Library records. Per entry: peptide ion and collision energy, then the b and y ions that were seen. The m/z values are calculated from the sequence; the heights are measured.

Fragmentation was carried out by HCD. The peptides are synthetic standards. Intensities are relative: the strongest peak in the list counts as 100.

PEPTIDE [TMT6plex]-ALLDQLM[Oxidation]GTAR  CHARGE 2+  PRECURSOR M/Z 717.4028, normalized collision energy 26
175.119/17 [y1]
246.156/5 [y2]
301.207/34 [b1]
404.225/8 [y4]
414.291/27 [b2]
527.375/20 [b3]
551.261/4 [y5]
642.402/100 [b4]
770.461/15 [b5]
792.403/62 [y7]
883.545/17 [b6]
907.430/16 [y8]
1020.514/16 [y9]
1030.580/8 [b7]
1133.598/20 [y10]
1188.650/3 [b9]
1259.687/7 [b10]

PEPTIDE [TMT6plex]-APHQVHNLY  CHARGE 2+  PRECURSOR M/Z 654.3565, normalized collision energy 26
182.081/3 [y1]
301.207/9 [b1]
332.192/4 [b4++]
381.727/6 [b5++]
409.208/3 [y3]
450.256/31 [b6++]
507.278/99 [b7++]
535.319/9 [b3]
546.267/21 [y4]
563.820/100 [b8++]
663.378/21 [b4]
762.446/46 [b5]
773.394/2 [y6]
899.505/11 [b6]
1007.506/10 [y8]

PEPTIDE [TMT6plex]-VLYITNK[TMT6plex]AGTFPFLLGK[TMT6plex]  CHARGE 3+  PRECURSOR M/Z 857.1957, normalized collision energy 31
329.239/35 [b1]
376.276/29 [y1]
433.297/35 [y2]
442.323/18 [b2]
452.297/12 [y6++]
546.381/24 [y3]
605.386/12 [b3]
645.913/24 [b7++]
659.465/12 [y4]
681.431/35 [b8++]
709.942/18 [b9++]
718.470/18 [b4]
760.466/53 [b10++]
806.534/6 [y5]
819.013/12 [y11++]
819.518/18 [b5]
834.000/100 [b11++]
876.035/6 [y12++]
903.586/88 [y6]
926.558/24 [y13++]
933.561/6 [b6]
956.061/24 [b13++]
983.101/18 [y14++]
1012.603/29 [b14++]
1050.655/18 [y7]
1064.632/35 [y15++]
1069.145/24 [b15++]
1121.174/59 [y16++]
1151.703/6 [y8]
1208.724/53 [y9]
1279.761/18 [y10]

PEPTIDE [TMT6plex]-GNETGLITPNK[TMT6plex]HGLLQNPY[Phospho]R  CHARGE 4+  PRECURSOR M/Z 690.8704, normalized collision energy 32
175.119/8 [y1]
258.104/1 [y3++]
287.192/2 [b1]
435.697/2 [y6++]
515.201/15 [y3]
530.277/7 [b3]
574.330/10 [b12+++]
582.640/49 [y12+++]
589.279/4 [y9++]
593.337/15 [b13+++]
616.322/22 [y13+++]
629.244/13 [y4]
631.032/20 [b14+++]
654.017/13 [y14+++]
668.726/20 [b15+++]
688.346/59 [b5]
710.719/4 [y16+++]
711.412/14 [b16+++]
749.427/10 [b17+++]
757.303/6 [y5]
767.908/3 [y10++]
792.461/7 [b11++]
801.430/71 [b6]
825.430/8 [y19+++]
860.991/3 [b12++]
870.387/12 [y6]
873.456/100 [y12++]
914.514/15 [b7]
923.980/41 [y13++]
946.044/3 [b14++]
980.522/16 [y14++]
983.471/4 [y7]
1015.562/12 [b8]
1040.492/12 [y8]
1065.575/5 [y16++]
1177.551/3 [y9]

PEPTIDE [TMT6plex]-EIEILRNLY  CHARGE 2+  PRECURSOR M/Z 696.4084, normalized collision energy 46
182.081/5 [y1]
359.213/36 [b1]
472.297/21 [b2]
492.308/7 [b6++]
565.309/5 [y4]
601.339/100 [b3]
678.393/5 [y5]
714.424/43 [b4]
791.477/7 [y6]
827.508/11 [b5]
920.520/4 [y7]
1033.604/9 [y8]

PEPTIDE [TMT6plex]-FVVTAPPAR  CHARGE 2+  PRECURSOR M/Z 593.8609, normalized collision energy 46
175.119/85 [y1]
246.156/5 [y2]
343.209/11 [y3]
377.239/100 [b1]
440.262/60 [y4]
476.307/87 [b2]
511.299/15 [y5]
575.375/61 [b3]
612.346/16 [y6]
676.423/58 [b4]
711.415/14 [y7]
747.460/20 [b5]
810.483/14 [y8]

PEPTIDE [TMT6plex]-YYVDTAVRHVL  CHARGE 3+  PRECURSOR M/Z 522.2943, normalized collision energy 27
132.102/4 [y1]
231.170/10 [y2]
312.203/3 [y5++]
347.722/4 [y6++]
368.229/1 [y3]
393.234/4 [b1]
398.245/32 [y7++]
455.759/6 [y8++]
524.330/8 [y4]
556.297/22 [b2]
599.327/18 [b8++]
623.399/17 [y5]
655.365/11 [b3]
667.856/100 [b9++]
694.436/12 [y6]
717.391/16 [b10++]
770.392/30 [b4]
795.484/8 [y7]
871.440/5 [b5]
910.510/8 [y8]
942.477/3 [b6]

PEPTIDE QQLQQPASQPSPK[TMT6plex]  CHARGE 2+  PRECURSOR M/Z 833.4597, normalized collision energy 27
257.124/22 [b2]
370.208/19 [b3]
473.328/25 [y2]
498.267/18 [b4]
520.801/15 [y8++]
626.326/24 [b5]
657.413/88 [y4]
705.401/8 [y11++]
785.472/14 [y5]
872.504/14 [y6]
1009.506/11 [b9]
1040.594/100 [y8]
1168.652/13 [y9]

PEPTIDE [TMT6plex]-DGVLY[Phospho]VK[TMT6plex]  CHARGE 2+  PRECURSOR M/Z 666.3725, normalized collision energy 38
345.197/100 [b1]
376.276/87 [y1]
402.219/42 [b2]
416.233/2 [y4++]
475.344/32 [y2]
501.287/66 [b3]
614.371/43 [b4]
718.374/21 [y3]
831.458/29 [y4]
857.401/24 [b5]
930.526/6 [y5]
956.469/16 [b6]
987.548/29 [y6]

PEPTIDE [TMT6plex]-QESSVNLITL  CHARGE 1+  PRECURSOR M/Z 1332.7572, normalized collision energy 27
358.229/7 [b1]
487.271/13 [b2]
574.303/9 [b3]
661.335/14 [b4]
760.404/35 [b5]
874.447/35 [b6]
987.531/69 [b7]
1100.615/100 [b8]
1201.663/31 [b9]

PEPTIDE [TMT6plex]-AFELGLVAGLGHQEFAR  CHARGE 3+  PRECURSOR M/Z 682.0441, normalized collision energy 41
175.119/14 [y1]
246.156/4 [y2]
301.207/12 [b1]
393.224/13 [y3]
394.196/9 [y6++]
422.707/6 [y7++]
448.276/13 [b2]
479.249/1 [y8++]
507.759/3 [y9++]
522.267/11 [y4]
543.278/3 [y10++]
577.318/50 [b3]
650.326/20 [y5]
690.402/19 [b4]
747.424/100 [b5]
787.385/9 [y6]
844.406/21 [y7]
860.508/37 [b6]
957.490/4 [y8]
959.576/6 [b7]
1014.512/16 [y9]
1030.613/2 [b8]
1085.549/18 [y10]
1184.617/4 [y11]

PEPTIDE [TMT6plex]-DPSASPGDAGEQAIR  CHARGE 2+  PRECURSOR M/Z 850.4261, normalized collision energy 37
175.119/21 [y1]
288.203/2 [y2]
345.197/100 [b1]
359.240/3 [y3]
442.250/3 [b2]
487.299/16 [y4]
507.254/3 [y10++]
529.282/10 [b3]
600.319/17 [b4]
616.341/1 [y5]
673.363/4 [y6]
678.331/2 [y14++]
687.351/28 [b5]
744.400/72 [y7]
859.427/4 [y8]
916.448/3 [y9]
956.452/24 [b8]
1013.501/31 [y10]
1027.489/5 [b9]
1084.511/4 [b10]
1100.533/14 [y11]
1171.570/7 [y12]
1213.553/8 [b11]
1258.602/5 [y13]
1341.612/3 [b12]
1355.655/86 [y14]
1412.649/3 [b13]
1525.733/3 [b14]